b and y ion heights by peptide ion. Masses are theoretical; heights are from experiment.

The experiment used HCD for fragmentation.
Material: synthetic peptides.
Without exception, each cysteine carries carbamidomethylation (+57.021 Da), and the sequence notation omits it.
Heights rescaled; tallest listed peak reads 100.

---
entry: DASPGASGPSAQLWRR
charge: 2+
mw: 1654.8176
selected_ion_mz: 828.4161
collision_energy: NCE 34
mass: [175.12, 187.07, 274.10, 507.29, 535.80, 579.31, 614.83, 691.87, 735.38, 770.90, 1070.59, 1157.62, 1481.71]
ab: [28, 11, 7, 4, 5, 4, 4, 50, 13, 100, 5, 3, 4]
ion: ["y1", "b2", "b3", "y8^2", "y9^2", "y10^2", "y11^2", "y13^2", "y14^2", "y15^2", "y9", "y10", "b15"]

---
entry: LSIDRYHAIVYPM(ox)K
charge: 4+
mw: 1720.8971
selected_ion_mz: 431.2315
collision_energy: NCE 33
mass: [147.11, 196.10, 201.12, 294.15, 391.20, 429.23, 431.90, 443.23, 478.75, 507.93, 535.29, 536.94, 554.26, 584.83, 585.34, 653.33, 704.86, 748.40, 766.42, 837.45, 885.46, 956.49]
ab: [20, 4, 13, 13, 85, 35, 6, 42, 100, 4, 25, 19, 19, 8, 5, 14, 4, 8, 5, 4, 3, 6]
ion: ["y1", "y3^2", "b2", "y2", "y3", "b4", "y10^3", "b7^2", "b8^2", "y12^3", "b9^2", "y13^3", "y4", "b10^2", "b5", "y5", "y11^2", "b6", "y6", "y7", "b7", "b8"]

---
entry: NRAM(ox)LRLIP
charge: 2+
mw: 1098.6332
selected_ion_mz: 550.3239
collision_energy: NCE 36
mass: [116.07, 229.15, 271.15, 379.71, 436.25, 489.22, 492.79, 493.30, 611.42, 829.50]
ab: [100, 13, 32, 62, 25, 11, 39, 30, 12, 31]
ion: ["y1", "y2", "b2", "b6^2", "b7^2", "b4", "b8^2", "y8^2", "y5", "y7"]

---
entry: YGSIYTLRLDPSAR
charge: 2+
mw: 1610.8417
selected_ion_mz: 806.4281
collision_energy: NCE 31
mass: [175.12, 221.09, 246.16, 308.12, 421.21, 430.24, 464.27, 514.80, 545.27, 596.33, 658.35, 683.85, 696.39, 954.50, 1028.58, 1067.59, 1182.62, 1366.70, 1437.74]
ab: [10, 1, 1, 2, 1, 100, 1, 1, 1, 1, 1, 4, 1, 1, 1, 1, 57, 1, 2]
ion: ["y1", "b2", "y2", "b3", "b4", "y4", "y8^2", "y9^2", "y5", "y10^2", "y6", "b12^2", "y12^2", "b8", "y9", "b9", "b10", "b12", "b13"]

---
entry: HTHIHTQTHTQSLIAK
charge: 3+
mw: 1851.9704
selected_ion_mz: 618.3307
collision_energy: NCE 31
mass: [147.11, 218.15, 239.11, 313.66, 331.23, 428.21, 444.32, 449.26, 489.26, 499.79, 531.35, 597.79, 614.34, 626.32, 659.41, 661.82, 682.87, 705.34, 739.41, 760.46, 761.88, 807.94, 818.42, 853.94, 858.46, 897.52, 956.47, 998.56, 1126.62, 1227.67, 1364.73]
ab: [65, 71, 100, 7, 15, 8, 8, 9, 12, 7, 6, 7, 9, 11, 8, 23, 24, 33, 34, 34, 36, 48, 27, 12, 33, 15, 6, 17, 11, 9, 7]
ion: ["y1", "y2", "b2", "b5^2", "y3", "b7^2", "y4", "y8^2", "b4", "y9^2", "y5", "b10^2", "y11^2", "b5", "y6", "b11^2", "y12^2", "b12^2", "y13^2", "y7", "b13^2", "y14^2", "b14^2", "b15^2", "y15^2", "y8", "b8", "y9", "y10", "y11", "y12"]

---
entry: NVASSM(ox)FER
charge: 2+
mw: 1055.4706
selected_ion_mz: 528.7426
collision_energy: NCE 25
mass: [175.12, 214.12, 285.16, 304.16, 343.15, 372.19, 386.67, 422.19, 451.23, 471.72, 598.27, 685.30, 772.33, 843.37, 942.43]
ab: [2, 37, 10, 1, 1, 1, 1, 3, 2, 2, 2, 7, 31, 100, 1]
ion: ["y1", "b2", "b3", "y2", "y5^2", "b4", "y6^2", "y7^2", "y3", "y8^2", "y4", "y5", "y6", "y7", "y8"]

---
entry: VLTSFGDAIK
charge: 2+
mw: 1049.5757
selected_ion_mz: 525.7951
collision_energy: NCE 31
mass: [147.11, 213.16, 260.20, 314.21, 325.68, 331.23, 369.20, 401.24, 419.72, 446.26, 476.26, 503.28, 548.31, 650.35, 737.38, 791.39, 838.43, 951.51]
ab: [12, 72, 7, 8, 2, 16, 2, 1, 2, 3, 3, 18, 1, 22, 30, 1, 100, 12]
ion: ["y1", "b2", "y2", "b3", "y6^2", "y3", "y7^2", "b4", "y8^2", "y4", "y9^2", "y5", "b5", "y6", "y7", "b8", "y8", "y9"]

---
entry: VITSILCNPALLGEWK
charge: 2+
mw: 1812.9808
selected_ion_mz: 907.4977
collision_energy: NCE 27
mass: [147.11, 213.16, 314.21, 333.19, 401.24, 462.23, 514.32, 519.26, 594.30, 627.41, 632.34, 650.84, 707.38, 745.42, 750.90, 787.44, 801.42, 816.46, 857.96, 901.48, 913.51, 998.53, 1027.56, 1069.57, 1182.66, 1187.59, 1295.74, 1300.67, 1413.76, 1500.79, 1601.84]
ab: [3, 27, 13, 15, 17, 3, 19, 37, 2, 9, 24, 4, 3, 12, 2, 2, 7, 4, 1, 4, 61, 1, 40, 3, 3, 85, 2, 100, 14, 15, 18]
ion: ["y1", "b2", "b3", "y2", "b4", "y3", "b5", "y4", "y10^2", "b6", "y5", "y11^2", "y12^2", "y6", "y13^2", "b7", "y14^2", "y7", "y15^2", "b8", "y8", "b9", "y9", "b10", "b11", "y10", "b12", "y11", "y12", "y13", "y14"]

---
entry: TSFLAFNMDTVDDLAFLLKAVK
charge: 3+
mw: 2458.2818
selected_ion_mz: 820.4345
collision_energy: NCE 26
mass: [147.11, 189.09, 246.18, 317.22, 336.16, 445.31, 449.24, 520.28, 558.40, 616.87, 666.40, 667.34, 671.48, 716.92, 774.44, 818.55, 839.96, 889.59, 896.98, 970.51, 1002.67, 1006.03, 1062.57, 1117.70, 1136.11, 1232.72, 1331.79, 1432.84, 1547.87, 1678.91]
ab: [9, 19, 5, 10, 51, 8, 17, 13, 6, 2, 2, 3, 7, 5, 13, 11, 24, 12, 44, 86, 7, 100, 45, 7, 11, 16, 6, 6, 8, 3]
ion: ["y1", "b2", "y2", "y3", "b3", "y4", "b4", "b5", "y5", "y11^2", "y12^2", "b6", "y6", "y13^2", "y14^2", "y7", "y15^2", "y8", "y16^2", "y17^2", "y9", "y18^2", "y19^2", "y10", "y20^2", "y11", "y12", "y13", "y14", "y15"]

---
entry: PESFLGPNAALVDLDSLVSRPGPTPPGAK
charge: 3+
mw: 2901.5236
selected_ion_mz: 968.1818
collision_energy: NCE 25
mass: [147.11, 218.15, 227.10, 314.13, 372.22, 461.20, 469.28, 489.28, 532.80, 574.29, 582.33, 631.31, 638.87, 667.38, 682.39, 728.36, 739.90, 796.44, 821.45, 842.40, 853.96, 903.49, 913.44, 960.03, 977.55, 984.48, 995.55, 1031.07, 1041.55, 1064.58, 1088.09, 1097.56, 1136.62, 1163.65, 1165.13, 1196.63, 1217.63, 1221.67, 1295.21, 1311.66, 1338.72, 1363.77, 1378.72, 1403.24, 1539.77, 1591.88, 1706.91]
ab: [2, 1, 42, 32, 2, 34, 12, 1, 2, 55, 1, 22, 1, 1, 9, 1, 1, 5, 9, 2, 5, 5, 4, 11, 2, 3, 11, 5, 4, 4, 2, 1, 52, 2, 100, 2, 3, 25, 7, 1, 19, 2, 1, 2, 1, 1, 1]
ion: ["y1", "y2", "b2", "b3", "y4", "b4", "y5", "y10^2", "y11^2", "b5", "y12^2", "b6", "y13^2", "y7", "y14^2", "b7", "y15^2", "y16^2", "y9", "b8", "y17^2", "y18^2", "b9", "y19^2", "y10", "b10", "y20^2", "y21^2", "b20^2", "y11", "y22^2", "b11", "y23^2", "y12", "y24^2", "b12", "b24^2", "y25^2", "y26^2", "b13", "y27^2", "y14", "b28^2", "y28^2", "b15", "y16", "y17"]

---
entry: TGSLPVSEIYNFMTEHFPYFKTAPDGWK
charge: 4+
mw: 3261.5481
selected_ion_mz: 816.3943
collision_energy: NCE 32
mass: [147.11, 159.08, 246.11, 333.19, 359.19, 390.21, 456.25, 525.27, 555.31, 602.29, 606.81, 655.33, 673.33, 728.87, 771.39, 774.38, 793.70, 797.40, 861.92, 884.47, 902.47, 903.42, 912.44, 968.79, 977.96, 1049.54, 1051.50, 1108.52, 1190.05, 1246.59, 1309.66, 1311.11, 1354.63, 1456.73]
ab: [13, 32, 100, 3, 12, 26, 3, 2, 2, 25, 2, 11, 11, 7, 2, 15, 4, 8, 3, 3, 7, 11, 12, 23, 11, 6, 9, 13, 25, 9, 26, 4, 25, 5]
ion: ["y1", "b2", "b3", "y2", "b4", "y3", "b5", "y9^2", "b6", "y5", "y10^2", "y11^2", "y6", "y12^2", "b8", "y7", "y19^3", "y13^2", "y14^2", "b9", "y8", "y22^3", "y15^2", "y24^3", "y16^2", "y9", "y17^2", "y18^2", "y19^2", "y20^2", "y11", "y21^2", "y22^2", "y12"]

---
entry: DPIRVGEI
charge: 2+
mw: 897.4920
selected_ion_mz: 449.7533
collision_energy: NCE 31
mass: [132.10, 213.09, 241.64, 318.17, 319.68, 326.17, 384.21, 392.24, 417.23, 482.27, 573.34, 581.34, 638.36, 686.42, 767.40, 783.47]
ab: [58, 20, 2, 3, 2, 3, 2, 42, 2, 22, 80, 5, 19, 100, 47, 11]
ion: ["y1", "b2", "b4^2", "y3", "b6^2", "b3", "b7^2", "y7^2", "y4", "b4", "y5", "b5", "b6", "y6", "b7", "y7"]

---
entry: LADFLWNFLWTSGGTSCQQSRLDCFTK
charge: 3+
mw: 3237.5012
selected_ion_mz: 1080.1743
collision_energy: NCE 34
mass: [147.11, 185.13, 248.16, 300.16, 395.23, 447.22, 513.76, 555.26, 560.31, 670.29, 746.39, 844.38, 860.43, 872.89, 916.41, 939.47, 966.93, 1007.50, 1026.50, 1059.97, 1116.51, 1154.56, 1190.05, 1247.07, 1340.11, 1529.68]
ab: [16, 27, 23, 100, 10, 49, 5, 39, 18, 12, 11, 12, 6, 10, 21, 6, 35, 15, 14, 27, 14, 8, 8, 11, 8, 8]
ion: ["y1", "b2", "y2", "b3", "y3", "b4", "y8^2", "y4", "b5", "y5", "b6", "y14^2", "b7", "y15^2", "y16^2", "y7", "y17^2", "b8", "y8", "y18^2", "y19^2", "y9", "y20^2", "y21^2", "y22^2", "y12"]